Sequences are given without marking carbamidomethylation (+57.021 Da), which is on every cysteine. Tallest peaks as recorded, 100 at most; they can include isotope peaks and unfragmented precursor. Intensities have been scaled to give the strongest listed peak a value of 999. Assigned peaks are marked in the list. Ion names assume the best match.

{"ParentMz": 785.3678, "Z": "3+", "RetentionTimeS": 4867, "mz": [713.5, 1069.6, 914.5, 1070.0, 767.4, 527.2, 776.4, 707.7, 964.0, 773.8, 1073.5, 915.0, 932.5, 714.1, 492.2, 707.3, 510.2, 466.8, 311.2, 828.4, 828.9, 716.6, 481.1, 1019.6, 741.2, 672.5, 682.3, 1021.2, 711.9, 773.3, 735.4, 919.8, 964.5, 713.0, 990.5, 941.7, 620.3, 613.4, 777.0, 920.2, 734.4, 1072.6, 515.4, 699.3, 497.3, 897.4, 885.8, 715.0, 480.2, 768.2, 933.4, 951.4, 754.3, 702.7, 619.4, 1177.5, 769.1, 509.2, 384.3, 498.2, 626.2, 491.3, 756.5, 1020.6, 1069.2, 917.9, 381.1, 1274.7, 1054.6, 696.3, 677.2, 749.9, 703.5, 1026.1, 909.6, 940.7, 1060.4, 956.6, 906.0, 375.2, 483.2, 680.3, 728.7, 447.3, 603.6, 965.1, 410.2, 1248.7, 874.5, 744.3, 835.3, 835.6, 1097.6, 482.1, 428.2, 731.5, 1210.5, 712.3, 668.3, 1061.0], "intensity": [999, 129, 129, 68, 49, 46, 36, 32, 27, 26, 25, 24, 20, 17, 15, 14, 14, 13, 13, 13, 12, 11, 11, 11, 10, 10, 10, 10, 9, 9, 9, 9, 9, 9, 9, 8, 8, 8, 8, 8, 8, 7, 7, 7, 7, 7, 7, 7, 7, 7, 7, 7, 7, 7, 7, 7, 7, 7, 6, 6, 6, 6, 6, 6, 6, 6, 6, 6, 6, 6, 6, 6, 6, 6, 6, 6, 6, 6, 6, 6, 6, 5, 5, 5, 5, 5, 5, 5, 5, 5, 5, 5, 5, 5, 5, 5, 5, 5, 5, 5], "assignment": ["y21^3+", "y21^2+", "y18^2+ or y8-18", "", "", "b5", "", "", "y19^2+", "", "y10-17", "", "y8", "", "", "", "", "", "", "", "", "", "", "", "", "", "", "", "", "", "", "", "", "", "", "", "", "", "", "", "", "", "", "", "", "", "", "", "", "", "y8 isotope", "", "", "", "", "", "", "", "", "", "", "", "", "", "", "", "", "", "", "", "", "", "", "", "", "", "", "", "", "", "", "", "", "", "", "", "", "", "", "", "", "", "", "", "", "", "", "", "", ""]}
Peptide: SEPNVGDNGVHASASPFEALAER, probability 90%
Mods: none | Error: -5.0 ppm | Share of listed intensity explained: 61% | Bonds covered: 4 of 22 | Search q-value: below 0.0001 | Protein: Nucleoside-diphosphate kinase (AB1Y20_009877, A0AB34K7T1) | Location: 116-138 | Order not shown by the fragments: S1-E2, P3-N4, G6-S15, P16-R23

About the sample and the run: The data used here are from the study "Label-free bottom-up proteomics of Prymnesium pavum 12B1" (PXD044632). Sample organism: Prymnesium parvum. The sample: strain: 12B1; material: lyophilized cell pellet; extract: tryptic peptides (urea/SDS lysate). Enzyme: trypsin. Instrument: Orbitrap Fusion, CID. Expect fragment mass errors of up to 0.5 m/z.